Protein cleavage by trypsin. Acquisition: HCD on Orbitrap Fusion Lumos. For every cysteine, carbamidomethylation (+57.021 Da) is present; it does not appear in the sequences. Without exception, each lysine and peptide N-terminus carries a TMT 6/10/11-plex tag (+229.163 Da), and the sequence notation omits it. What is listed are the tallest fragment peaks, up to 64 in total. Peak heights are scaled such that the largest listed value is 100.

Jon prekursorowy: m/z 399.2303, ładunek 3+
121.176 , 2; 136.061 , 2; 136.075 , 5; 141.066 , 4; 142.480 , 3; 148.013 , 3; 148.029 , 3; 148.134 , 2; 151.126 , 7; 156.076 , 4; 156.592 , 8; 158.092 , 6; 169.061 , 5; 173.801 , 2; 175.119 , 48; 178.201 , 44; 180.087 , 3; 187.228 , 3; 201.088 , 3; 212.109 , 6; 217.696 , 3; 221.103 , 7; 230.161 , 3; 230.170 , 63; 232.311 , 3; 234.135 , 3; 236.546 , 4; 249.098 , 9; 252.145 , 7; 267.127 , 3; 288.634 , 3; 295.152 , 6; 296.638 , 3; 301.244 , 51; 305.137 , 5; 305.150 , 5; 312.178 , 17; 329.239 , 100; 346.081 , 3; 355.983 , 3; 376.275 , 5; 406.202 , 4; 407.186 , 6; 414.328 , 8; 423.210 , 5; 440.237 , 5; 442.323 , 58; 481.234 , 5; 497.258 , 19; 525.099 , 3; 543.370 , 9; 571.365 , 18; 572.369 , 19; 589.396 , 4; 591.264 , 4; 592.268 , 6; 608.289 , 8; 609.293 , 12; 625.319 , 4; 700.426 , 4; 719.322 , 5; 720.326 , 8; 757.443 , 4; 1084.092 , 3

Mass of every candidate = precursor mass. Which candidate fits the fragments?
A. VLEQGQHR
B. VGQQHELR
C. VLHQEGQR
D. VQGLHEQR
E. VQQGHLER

A

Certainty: 0.99
Assignments: 156.592 y2^2, 158.092 y1-NH3, 175.119 y1, 212.109 y3-NH3^2, 230.170 intact tag, 295.152 y2-NH3, 301.244 a1, 312.178 y2, 329.239 b1, 414.328 a2, 423.210 y3-NH3, 440.237 y3, 442.323 b2, 497.258 y4, 543.370 a3, 571.365 b3, 608.289 y5-NH3, 625.319 y5